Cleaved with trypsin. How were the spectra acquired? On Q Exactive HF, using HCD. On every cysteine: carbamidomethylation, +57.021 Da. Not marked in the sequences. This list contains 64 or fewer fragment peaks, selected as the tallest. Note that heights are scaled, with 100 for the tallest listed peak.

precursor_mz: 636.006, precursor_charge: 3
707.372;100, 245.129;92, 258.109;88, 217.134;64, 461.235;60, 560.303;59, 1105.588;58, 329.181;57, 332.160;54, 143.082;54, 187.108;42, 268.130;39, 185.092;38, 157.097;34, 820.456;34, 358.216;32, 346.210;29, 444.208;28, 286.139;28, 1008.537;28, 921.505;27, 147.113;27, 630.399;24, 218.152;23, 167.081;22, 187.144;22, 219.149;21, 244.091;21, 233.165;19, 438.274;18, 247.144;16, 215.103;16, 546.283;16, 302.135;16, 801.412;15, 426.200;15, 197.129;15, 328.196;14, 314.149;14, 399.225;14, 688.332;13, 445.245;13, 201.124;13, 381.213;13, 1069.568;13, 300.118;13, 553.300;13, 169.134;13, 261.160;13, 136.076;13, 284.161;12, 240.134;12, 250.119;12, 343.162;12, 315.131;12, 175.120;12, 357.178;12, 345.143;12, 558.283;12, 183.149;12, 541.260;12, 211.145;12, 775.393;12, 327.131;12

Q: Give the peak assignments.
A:
707.372: y6
245.129: int(PF)
258.109: b3
217.134: int(PF-28)
461.235: y4
560.303: y5
1105.588: y10
329.181: y3-17
332.160: int(SPF)
143.082: b2
187.108: int(VS)
185.092: int(SP)
157.097: int(SP-28)
820.456: y7
358.216: int(PFL)
346.210: y3
444.208: b5
286.139: int(ADV)
1008.537: y9
921.505: y8
147.113: y1
218.152: y2
167.081: int(SP-18)
219.149: int(FV-28)
244.091: int(DQ)
233.165: int(FL-28)
247.144: int(FV)
215.103: int(DV)
302.135: int(DVS)
801.412: b8
426.200: b5-18
328.196: y3-18
314.149: int(SPF-18)
399.225: int(LPST)
688.332: b7
445.245: int(SPFL)
201.124: y2-17
553.300: y10^2+
261.160: int(FL)
284.161: int(VSP)
343.162: int(VDQ)
315.131: int(DQA)
357.178: b4
183.149: int(LP-28)
541.260: b6
211.145: int(LP)

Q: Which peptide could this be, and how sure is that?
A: AADVSPFLPSTLFVDQAK 99%

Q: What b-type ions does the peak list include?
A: b2, b3, b4, b5, b6, b7 and b8.

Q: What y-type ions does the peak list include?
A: y1, y2, y3, y4, y5, y6, y7, y8, y9 and y10.

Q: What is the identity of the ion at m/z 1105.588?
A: The ion observed at m/z 1105.588 is y10. It represents the last 10 residues (PSTLFVDQAK), charge 1+.